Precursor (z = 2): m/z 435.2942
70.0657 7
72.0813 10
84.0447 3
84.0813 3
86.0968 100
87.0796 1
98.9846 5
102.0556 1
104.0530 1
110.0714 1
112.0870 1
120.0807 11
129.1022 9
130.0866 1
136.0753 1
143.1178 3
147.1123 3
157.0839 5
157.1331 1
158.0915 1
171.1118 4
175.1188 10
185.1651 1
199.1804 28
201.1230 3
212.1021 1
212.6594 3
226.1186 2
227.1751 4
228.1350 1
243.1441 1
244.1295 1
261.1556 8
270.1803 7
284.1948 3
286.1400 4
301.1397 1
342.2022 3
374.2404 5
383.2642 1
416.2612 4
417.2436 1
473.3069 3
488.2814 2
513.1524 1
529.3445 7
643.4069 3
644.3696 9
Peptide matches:
1) LIGVLLNK, firm, 99%
Modifications: none
Calculated monoisotopic mass: 868.5746 Da
Share of listed intensity explained: 67%
Bonds covered: 6 of 7
Source protein: Chromosome partitioning ATPase, Mrp family, contains Fe-S cluster (SAMN04488557_1419, A0A1I7N650)
Location: 491-498
Order taken from the database: none
Peak identities: 72.0813 -> V immonium, 84.0813 -> K-17 immonium, 86.0968 -> L/I immonium, 129.1022 -> y1-18, 130.0866 -> y1-17, 143.1178 -> int. IG-28, 147.1123 -> y1, 171.1118 -> int. IG, 199.1804 -> a2, 227.1751 -> b2, 228.1350 -> int. LN, 243.1441 -> y2-18, 244.1295 -> y2-17, 261.1556 -> y2, 270.1803 -> int. IGV, 284.1948 -> b3, 374.2404 -> y3, 383.2642 -> b4, 643.4069 -> y6

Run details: organism=Hyphomicrobium sp. MC8b. Conditions of this sample: strain: MC8b; material: cells; medium: mineral minimal medium; time: exponential phase; genome: PRJEB40967. Digestion: trypsin. Recorded on Q Exactive HF.